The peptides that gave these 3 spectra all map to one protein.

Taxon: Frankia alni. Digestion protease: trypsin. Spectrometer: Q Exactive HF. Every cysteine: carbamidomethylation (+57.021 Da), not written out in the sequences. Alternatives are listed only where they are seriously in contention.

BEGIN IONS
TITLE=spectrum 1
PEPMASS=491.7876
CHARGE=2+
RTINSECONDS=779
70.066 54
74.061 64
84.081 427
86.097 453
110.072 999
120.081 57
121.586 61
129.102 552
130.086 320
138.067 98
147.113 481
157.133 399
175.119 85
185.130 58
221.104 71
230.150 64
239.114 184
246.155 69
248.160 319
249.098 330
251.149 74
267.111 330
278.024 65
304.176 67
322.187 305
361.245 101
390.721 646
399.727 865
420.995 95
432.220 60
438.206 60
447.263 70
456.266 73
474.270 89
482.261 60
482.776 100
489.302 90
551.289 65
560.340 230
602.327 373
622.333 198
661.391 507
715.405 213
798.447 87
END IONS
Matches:
- ALHTAGALTK (prob. 99%)
Peak annotations:
74.06 imm(T)
84.08 imm(K-17)
86.10 imm(L/I)
110.07 imm(H)
129.10 y1-18
130.09 y1-17
147.11 y1
157.13 a2
185.13 b2
221.10 internal-HT-18
230.15 y2-18
239.11 internal-HT
248.16 y2
251.15 internal-LH
304.18 b3-18
322.19 b3
361.25 y3
390.72 y8-18^2+
399.73 y8^2+
447.26 y9-18^2+
456.27 y9^2+
482.78 precursor-18^2+
489.30 y5
551.29 b6
560.34 y6
622.33 b7
661.39 y7
798.45 y8

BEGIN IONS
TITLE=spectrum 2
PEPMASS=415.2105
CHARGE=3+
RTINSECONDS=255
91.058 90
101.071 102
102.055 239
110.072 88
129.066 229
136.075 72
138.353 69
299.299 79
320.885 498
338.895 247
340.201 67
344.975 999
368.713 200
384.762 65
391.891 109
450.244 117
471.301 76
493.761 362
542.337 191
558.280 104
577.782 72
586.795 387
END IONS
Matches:
- AGESYGHAAKPR (prob. 99%)
Peak annotations:
101.07 a2
102.06 imm(E)
110.07 imm(H)
129.07 b2
136.08 imm(Y)
340.20 y6^2+
368.71 y7^2+
450.24 y8^2+
471.30 y4
493.76 y9^2+
542.34 y5
558.28 y10^2+
577.78 y11-18^2+
586.80 y11^2+

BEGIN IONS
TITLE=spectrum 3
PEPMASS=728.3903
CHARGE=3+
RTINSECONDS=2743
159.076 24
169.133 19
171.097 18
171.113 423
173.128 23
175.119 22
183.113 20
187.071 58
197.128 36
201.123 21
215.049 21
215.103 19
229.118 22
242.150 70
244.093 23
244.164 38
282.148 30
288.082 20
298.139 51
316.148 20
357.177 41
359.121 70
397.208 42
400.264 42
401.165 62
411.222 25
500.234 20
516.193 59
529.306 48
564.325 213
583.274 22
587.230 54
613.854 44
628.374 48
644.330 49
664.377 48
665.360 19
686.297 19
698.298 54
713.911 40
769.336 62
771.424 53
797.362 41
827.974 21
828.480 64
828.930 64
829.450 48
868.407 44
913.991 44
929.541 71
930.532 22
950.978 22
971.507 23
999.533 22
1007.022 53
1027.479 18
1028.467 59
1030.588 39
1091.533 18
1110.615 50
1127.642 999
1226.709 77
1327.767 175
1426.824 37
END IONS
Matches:
- AVADGDLDVTVPTTVTVERPK (prob. 99%)
Peak annotations:
159.08 internal-AD-28
169.13 internal-VP-28
171.11 b2
173.13 internal-VT-28
183.11 internal-VT-18
187.07 internal-AD
197.13 internal-VP
201.12 internal-VT
215.10 internal-DV
229.12 internal-DL
242.15 b3
244.09 internal-ADG
244.16 y2
288.08 internal-DGD
298.14 internal-DVT-18
316.15 internal-DVT
357.18 b4
359.12 internal-ADGD
400.26 y3
401.17 internal-DGDL
529.31 y4
564.33 y10^2+
613.85 y11^2+
628.37 y5
664.38 y12^2+
713.91 y13^2+
771.42 y14^2+
827.97 y15^2+
828.48 y7
913.99 y17^2+
929.54 y8
971.51 y18^2+
1007.02 y19^2+
1030.59 y9
1110.62 y10-17
1127.64 y10
1226.71 y11
1327.77 y12
1426.82 y13

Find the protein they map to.
Arginine--tRNA ligase (argS, Q0RD93).

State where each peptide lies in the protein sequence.
AVADGDLDVTVPTTVTVERPK (17-37), AGESYGHAAKPR (107-118), ALHTAGALTK (256-265).

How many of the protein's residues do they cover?
The covered part amounts to 43 of 552 residues (8%).